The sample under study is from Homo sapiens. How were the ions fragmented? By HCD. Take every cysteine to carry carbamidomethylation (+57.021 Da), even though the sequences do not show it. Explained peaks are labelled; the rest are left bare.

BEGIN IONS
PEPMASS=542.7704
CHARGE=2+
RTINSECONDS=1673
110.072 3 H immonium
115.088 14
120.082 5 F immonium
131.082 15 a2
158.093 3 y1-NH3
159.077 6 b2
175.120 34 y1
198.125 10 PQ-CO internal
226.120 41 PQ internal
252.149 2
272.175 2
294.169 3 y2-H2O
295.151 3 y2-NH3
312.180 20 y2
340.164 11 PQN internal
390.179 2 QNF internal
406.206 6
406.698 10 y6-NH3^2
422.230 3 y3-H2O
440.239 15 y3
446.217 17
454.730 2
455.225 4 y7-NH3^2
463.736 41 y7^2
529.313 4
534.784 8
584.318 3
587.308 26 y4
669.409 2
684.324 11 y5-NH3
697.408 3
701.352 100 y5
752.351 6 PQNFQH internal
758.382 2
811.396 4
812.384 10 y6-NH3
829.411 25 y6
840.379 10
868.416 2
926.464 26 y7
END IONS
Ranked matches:
* SAPQNFQHR, 99%
Modified residues: none; Intensity explained: 84%; Cleavages seen: 7 of 8; Organism: Homo sapiens; Observed mass: 1083.526 Da; Stretches of unproven order: S1-A2